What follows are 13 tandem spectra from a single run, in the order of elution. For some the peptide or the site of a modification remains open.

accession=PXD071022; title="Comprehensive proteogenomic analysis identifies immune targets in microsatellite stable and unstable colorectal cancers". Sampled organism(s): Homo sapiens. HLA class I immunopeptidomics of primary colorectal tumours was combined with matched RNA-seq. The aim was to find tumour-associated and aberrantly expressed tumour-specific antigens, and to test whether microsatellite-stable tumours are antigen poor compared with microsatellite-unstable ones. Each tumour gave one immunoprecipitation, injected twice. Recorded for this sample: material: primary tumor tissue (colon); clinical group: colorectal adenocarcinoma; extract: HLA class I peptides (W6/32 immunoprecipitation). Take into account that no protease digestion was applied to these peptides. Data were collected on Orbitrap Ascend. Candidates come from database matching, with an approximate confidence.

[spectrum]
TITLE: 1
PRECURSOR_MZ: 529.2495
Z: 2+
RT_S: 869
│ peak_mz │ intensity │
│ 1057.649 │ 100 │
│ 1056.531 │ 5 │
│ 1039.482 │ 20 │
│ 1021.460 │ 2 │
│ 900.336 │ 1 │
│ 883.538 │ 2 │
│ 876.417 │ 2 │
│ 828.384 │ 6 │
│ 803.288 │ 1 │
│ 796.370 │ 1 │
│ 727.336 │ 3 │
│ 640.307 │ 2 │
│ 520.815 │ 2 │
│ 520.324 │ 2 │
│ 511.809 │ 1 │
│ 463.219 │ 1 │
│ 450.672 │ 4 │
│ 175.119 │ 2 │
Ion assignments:
  640.307 y5
  727.336 y6
  828.384 y7
  876.417 b8
ID: QTTSNTSRY (good)
From protein: DNA-directed RNA polymerase III subunit RPC5 (POLR3E, Q9NVU0); Residues: 106-114

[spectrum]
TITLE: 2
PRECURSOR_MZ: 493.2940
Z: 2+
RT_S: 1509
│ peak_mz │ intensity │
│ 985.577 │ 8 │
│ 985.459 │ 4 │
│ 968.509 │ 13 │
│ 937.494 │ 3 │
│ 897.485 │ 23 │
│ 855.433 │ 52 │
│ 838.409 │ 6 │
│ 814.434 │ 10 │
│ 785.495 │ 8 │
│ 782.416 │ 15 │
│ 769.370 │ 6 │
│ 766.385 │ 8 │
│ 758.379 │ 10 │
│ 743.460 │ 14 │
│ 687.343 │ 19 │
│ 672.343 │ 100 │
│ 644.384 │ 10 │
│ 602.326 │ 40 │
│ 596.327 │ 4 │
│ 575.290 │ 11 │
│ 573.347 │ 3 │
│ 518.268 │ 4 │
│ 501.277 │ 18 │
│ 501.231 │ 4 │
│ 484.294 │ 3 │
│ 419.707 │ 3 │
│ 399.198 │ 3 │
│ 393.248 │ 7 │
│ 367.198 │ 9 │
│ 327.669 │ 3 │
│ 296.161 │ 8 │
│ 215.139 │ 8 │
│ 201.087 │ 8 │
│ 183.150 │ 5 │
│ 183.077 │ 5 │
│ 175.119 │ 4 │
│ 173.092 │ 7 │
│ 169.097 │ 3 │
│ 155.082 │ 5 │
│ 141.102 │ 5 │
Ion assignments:
  175.119 y1
  215.139 a2
  484.294 parent-H2O(2+)
  573.347 y5
  644.384 y6
  743.460 y7
  985.577 parent
ID: EIVANVGKR (fair); else LEVARLRE (speculative)
Likely interfering peptide: MPTRPGEQA (2+), giving y5 501.231, y7 758.379, b7 769.370, y8 855.433

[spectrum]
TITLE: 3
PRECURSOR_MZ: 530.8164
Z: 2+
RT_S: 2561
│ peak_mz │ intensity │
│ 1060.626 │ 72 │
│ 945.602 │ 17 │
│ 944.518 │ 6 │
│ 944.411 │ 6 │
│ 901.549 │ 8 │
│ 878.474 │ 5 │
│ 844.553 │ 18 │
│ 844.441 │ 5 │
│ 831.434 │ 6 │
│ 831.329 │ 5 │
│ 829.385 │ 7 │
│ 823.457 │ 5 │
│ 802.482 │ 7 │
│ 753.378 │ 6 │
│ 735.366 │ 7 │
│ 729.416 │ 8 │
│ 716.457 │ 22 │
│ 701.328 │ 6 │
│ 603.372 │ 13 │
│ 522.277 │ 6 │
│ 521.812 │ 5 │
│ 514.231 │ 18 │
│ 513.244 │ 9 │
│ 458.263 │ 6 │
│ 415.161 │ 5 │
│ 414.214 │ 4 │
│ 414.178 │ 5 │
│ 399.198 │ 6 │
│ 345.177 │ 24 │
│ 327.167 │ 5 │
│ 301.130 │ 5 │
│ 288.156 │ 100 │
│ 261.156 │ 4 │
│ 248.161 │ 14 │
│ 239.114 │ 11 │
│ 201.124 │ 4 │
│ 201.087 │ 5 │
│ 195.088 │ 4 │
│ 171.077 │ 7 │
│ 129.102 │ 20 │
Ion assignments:
  129.102 y1-H2O
  248.161 y2
  327.167 b3-H2O
  345.177 b3
  458.263 b4
  521.812 parent-H2O(2+)
  603.372 y5
  716.457 y6
  844.553 y7
  945.602 y8
  1060.626 parent
ID: DTKIILETK (firm)
From protein: Secreted frizzled-related protein 2 (SFRP2, Q96HF1); Residues: 209-217

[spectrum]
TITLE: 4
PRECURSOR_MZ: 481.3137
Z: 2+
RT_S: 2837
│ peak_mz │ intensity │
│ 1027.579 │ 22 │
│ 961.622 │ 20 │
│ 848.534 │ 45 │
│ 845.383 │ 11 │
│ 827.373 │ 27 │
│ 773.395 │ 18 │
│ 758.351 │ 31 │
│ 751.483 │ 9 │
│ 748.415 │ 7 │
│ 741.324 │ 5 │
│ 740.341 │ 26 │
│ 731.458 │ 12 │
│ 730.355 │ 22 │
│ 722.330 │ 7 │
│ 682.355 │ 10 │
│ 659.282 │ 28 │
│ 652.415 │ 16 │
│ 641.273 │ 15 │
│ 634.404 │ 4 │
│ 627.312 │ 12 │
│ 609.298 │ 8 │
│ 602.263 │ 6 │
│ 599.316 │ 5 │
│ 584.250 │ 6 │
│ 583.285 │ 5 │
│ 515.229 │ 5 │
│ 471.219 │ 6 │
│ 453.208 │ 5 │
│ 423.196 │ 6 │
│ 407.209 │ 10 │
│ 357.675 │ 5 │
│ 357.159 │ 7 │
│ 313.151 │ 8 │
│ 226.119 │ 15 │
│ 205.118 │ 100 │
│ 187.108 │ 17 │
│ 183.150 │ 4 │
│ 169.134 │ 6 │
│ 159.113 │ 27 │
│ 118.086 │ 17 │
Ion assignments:
  118.086 y1
  183.150 a2
  652.415 y6
  751.483 y7
  848.534 y8
  961.622 parent
ID: LPVAVKHVV (good)
From protein: Serine/threonine-protein kinase pim-3 (PIM3, Q86V86); Residues: 64-72
Likely interfering peptide: MPQSGTGVSV (2+), giving y2 205.118, b3 357.159, b6 602.263, b7 659.282, b8 758.351, b9 845.383

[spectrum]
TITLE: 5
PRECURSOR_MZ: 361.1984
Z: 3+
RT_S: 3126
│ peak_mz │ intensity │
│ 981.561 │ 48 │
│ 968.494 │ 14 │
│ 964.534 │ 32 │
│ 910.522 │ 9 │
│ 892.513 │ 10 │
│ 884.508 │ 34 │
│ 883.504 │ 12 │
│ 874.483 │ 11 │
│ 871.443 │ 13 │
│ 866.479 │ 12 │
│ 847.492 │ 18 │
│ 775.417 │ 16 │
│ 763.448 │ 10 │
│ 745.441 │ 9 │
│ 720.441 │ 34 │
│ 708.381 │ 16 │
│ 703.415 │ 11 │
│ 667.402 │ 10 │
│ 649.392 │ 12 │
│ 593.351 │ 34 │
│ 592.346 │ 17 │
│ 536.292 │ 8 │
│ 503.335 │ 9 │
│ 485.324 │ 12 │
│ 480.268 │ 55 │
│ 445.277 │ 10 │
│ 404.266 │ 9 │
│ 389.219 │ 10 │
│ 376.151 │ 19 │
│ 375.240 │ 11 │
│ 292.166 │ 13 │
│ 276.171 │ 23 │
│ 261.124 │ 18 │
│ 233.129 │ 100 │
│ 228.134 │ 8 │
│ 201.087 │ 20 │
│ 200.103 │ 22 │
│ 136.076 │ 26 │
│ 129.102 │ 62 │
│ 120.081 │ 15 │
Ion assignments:
  136.076 imm Y
  480.268 y4
  593.351 y5
  708.381 y6
  871.443 y7
  968.494 y8
ID: LPYDIPHRA (firm)
From protein: Receptor-interacting serine/threonine-protein kinase 2 (RIPK2, O43353); Residues: 255-263
Likely interfering peptide: VPYKFKVQA (3+), giving y4 445.277, y5 592.346, y6 720.441, b6 763.448, y7 883.504

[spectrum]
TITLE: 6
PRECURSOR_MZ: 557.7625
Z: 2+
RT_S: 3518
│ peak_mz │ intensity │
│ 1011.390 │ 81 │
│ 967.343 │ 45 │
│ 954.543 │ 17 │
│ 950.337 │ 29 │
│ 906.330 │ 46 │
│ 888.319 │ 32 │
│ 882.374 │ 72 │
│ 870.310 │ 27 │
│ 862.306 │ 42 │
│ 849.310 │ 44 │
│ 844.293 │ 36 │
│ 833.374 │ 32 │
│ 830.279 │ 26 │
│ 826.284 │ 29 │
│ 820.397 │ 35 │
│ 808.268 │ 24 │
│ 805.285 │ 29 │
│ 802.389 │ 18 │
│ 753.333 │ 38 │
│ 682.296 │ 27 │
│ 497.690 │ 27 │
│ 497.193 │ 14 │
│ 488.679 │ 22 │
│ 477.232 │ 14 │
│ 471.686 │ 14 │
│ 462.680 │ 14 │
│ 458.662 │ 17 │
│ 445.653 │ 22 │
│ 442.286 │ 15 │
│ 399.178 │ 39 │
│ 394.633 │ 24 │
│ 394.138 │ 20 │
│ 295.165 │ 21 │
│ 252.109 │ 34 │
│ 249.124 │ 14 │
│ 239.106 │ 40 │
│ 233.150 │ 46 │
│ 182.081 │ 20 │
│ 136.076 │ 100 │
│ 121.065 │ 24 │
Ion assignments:
  233.150 y2
  252.109 b2
  399.178 b3
  682.296 b6
  753.333 b7
  882.374 b8
ID: NHFPGEAETL (firm)
From protein: CLIP-associating protein 2 (CLASP2, O75122); Residues: 283-292

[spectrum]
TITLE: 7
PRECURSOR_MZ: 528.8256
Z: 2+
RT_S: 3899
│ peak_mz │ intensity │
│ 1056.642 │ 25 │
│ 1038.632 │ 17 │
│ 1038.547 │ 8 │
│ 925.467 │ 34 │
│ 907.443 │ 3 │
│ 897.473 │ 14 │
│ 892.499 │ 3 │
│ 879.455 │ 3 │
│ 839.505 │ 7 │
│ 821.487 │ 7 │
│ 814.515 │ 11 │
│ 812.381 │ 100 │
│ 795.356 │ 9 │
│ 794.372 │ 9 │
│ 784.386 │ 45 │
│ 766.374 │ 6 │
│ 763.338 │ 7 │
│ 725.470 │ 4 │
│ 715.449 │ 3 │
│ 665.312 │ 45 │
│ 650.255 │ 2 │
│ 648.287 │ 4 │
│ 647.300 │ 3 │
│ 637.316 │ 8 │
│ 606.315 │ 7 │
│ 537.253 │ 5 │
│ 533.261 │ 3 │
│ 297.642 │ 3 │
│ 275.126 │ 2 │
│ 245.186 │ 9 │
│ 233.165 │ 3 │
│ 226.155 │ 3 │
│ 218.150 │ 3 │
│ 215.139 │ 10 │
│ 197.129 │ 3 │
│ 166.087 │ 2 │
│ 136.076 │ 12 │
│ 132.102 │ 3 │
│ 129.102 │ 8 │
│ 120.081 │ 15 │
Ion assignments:
  215.139 a2
  218.150 y2
  715.449 y6
  814.515 y7
  821.487 b7-H2O
  839.505 b7
  1056.642 parent
ID: EIVDRILKA (good)
From protein: Phospholipase D2 (PLD2, O14939); Residues: 660-668

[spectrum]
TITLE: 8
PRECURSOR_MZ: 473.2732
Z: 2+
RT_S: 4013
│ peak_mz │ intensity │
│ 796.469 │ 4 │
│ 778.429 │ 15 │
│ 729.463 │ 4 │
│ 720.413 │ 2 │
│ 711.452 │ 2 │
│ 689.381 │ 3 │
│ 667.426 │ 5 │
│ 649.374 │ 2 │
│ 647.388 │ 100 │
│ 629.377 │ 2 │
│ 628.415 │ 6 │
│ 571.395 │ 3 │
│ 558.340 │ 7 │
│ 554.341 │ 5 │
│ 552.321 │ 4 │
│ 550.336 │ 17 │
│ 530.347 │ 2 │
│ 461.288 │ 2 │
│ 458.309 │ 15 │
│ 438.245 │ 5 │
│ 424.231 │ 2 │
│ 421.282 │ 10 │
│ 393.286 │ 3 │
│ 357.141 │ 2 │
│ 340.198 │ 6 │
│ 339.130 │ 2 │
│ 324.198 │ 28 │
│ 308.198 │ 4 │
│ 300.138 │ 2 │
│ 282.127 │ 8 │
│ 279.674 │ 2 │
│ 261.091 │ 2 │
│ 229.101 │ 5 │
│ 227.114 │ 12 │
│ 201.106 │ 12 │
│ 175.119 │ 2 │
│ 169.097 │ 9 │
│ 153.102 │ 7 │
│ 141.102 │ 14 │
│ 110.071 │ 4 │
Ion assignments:
  175.119 y1
  357.141 b4-H2O
  458.309 y4
  571.395 y5
  628.415 y6
  711.452 y7-H2O
  729.463 y7
ID: ESTGLGLLR (good)
From protein: Wolframin (WFS1, O76024); Residues: 550-558
Likely interfering peptide: APMPPIIHA (2+), giving b2 169.097, y2 227.114, b3 300.138, y3 340.198, y5 550.336, y6 647.388, b7 720.413, y7 778.429

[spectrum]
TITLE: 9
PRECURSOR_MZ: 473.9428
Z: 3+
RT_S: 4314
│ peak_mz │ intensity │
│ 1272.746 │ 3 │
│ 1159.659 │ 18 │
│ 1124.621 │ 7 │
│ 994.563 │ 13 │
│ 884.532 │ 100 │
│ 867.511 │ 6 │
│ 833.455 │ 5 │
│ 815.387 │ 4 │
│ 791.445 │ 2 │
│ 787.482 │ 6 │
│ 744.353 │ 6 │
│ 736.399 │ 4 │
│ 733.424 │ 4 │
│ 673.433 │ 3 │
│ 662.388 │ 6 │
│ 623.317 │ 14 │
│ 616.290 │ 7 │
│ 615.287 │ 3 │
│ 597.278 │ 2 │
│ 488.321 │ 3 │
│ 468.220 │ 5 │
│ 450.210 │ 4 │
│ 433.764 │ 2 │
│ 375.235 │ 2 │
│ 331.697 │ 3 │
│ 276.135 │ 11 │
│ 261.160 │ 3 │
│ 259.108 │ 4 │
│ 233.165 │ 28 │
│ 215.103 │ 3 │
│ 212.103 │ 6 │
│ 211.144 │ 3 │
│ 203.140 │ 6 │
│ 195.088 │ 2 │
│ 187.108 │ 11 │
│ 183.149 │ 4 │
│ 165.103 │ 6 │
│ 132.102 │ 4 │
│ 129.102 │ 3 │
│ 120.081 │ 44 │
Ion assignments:
  120.081 imm F
  212.103 internal PN
  233.165 a2
  261.160 b2
  276.135 internal FQ
  375.235 y3
  433.764 y8-H2O(2+)
  488.321 y4
  673.433 y6
  787.482 y7
  867.511 y8-NH3
  884.532 y8
  1159.659 y10
  1272.746 y11
ID: FIFQPNGKIVTR (firm)
From protein: Tripartite motif-containing protein 2 (TRIM2, Q9C040); Residues: 600-611

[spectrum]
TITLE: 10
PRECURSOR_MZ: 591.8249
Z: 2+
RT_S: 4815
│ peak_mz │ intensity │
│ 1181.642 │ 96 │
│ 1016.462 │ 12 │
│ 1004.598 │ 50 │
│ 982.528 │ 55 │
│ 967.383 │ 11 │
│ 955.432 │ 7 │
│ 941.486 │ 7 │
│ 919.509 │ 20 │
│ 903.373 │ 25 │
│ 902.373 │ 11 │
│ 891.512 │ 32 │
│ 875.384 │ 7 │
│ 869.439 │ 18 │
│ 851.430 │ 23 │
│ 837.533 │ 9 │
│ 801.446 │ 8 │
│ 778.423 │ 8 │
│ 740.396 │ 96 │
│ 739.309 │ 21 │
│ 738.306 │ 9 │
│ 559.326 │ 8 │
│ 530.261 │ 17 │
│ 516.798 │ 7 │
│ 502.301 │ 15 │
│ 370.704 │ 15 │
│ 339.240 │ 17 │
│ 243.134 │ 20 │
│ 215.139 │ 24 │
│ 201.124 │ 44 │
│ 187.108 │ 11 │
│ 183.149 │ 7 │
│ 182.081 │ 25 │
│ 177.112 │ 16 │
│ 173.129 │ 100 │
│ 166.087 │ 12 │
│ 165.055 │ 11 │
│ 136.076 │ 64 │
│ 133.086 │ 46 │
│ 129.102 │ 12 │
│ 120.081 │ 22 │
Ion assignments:
  136.076 imm Y
  173.129 a2
  182.081 y1
  201.124 b2
  215.139 internal IE-CO
  243.134 internal IE
  339.240 internal PLK
  370.704 y6(2+)
  530.261 y4
  559.326 internal PLKGY
  740.396 y6
  851.430 y7-H2O
  869.439 y7
  982.528 y8
ID: TVIEPLKGYY (firm)
From protein: DNA polymerase delta catalytic subunit (POLD1, P28340); Residues: 585-594

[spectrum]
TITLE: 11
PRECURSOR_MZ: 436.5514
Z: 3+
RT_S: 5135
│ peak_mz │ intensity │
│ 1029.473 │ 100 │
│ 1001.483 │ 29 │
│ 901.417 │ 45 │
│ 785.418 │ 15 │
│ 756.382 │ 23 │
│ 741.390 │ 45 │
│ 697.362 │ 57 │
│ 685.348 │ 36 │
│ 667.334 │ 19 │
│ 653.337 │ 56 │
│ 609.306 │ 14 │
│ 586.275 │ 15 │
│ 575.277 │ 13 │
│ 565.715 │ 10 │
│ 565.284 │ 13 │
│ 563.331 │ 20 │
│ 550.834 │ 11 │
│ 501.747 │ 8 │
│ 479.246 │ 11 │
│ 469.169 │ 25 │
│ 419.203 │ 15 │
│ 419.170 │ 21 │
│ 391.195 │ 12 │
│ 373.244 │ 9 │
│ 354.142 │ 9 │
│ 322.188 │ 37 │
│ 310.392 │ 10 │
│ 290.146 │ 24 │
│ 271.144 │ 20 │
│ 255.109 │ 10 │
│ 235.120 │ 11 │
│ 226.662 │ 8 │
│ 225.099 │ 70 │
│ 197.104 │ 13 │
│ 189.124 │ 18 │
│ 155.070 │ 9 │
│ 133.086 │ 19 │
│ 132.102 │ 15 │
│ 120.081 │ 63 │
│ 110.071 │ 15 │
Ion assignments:
  110.071 imm H
  120.081 imm F
  132.102 y1
  197.104 a2
  225.099 b2
  354.142 b3
  469.169 b4
  563.331 y4
  901.417 b7
  1001.483 a8
  1029.473 b8
ID: SHEDYIRQFL (firm)
From protein: Biliverdin reductase A (BLVRA, P53004); Residues: 79-88

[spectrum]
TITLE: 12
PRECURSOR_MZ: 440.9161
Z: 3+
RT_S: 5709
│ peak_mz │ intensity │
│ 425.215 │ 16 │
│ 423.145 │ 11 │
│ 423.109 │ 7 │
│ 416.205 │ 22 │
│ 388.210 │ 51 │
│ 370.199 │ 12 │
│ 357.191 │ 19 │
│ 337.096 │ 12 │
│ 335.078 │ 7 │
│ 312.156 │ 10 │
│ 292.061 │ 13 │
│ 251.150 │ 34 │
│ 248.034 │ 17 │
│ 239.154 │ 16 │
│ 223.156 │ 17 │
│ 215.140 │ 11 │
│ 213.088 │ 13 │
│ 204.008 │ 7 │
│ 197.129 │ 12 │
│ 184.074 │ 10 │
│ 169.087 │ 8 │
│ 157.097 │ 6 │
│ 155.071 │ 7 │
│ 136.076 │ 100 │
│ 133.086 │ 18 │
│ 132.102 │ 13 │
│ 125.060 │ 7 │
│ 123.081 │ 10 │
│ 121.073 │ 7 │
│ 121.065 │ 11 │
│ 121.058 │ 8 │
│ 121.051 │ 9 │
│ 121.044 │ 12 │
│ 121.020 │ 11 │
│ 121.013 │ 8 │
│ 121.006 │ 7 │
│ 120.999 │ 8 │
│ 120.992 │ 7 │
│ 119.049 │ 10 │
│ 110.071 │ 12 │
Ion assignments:
  110.071 imm H
  132.102 y1
  136.076 imm Y
  197.129 internal IT-H2O
  213.088 internal PD
  215.140 internal IT
  223.156 a2
  251.150 b2
  312.156 internal PDV
  357.191 b6(2+)
  370.199 b3-H2O
  388.210 b3
ID: LHHIPDVITYL (good)
From protein: Squalene synthase (FDFT1, P37268); Residues: 267-277

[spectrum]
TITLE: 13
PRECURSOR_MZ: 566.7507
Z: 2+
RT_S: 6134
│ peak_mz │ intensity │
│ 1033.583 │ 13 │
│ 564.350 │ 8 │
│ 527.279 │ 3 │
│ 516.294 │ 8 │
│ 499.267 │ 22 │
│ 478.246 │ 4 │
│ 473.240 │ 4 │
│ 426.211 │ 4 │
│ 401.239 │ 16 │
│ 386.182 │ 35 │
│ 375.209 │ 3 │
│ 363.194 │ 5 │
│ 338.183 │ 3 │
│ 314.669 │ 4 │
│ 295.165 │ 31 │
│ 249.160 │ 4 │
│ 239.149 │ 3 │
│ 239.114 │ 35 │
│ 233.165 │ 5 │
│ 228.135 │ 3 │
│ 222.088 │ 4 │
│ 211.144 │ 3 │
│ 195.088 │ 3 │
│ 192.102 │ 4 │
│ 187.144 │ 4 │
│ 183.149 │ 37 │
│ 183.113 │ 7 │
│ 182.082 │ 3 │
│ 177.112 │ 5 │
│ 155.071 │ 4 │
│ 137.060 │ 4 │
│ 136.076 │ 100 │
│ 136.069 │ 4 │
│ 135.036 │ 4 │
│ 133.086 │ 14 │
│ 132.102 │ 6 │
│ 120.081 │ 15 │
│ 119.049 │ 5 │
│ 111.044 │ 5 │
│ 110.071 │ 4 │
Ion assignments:
  110.071 imm H
  136.076 imm Y
  182.082 y1
  239.114 b2
  295.165 y2
  426.211 y3
  473.240 internal LDML
ID: THCHLDMLY (good)
From protein: 3'-5' RNA nuclease TATDN2 (TATDN2, Q93075); Residues: 498-506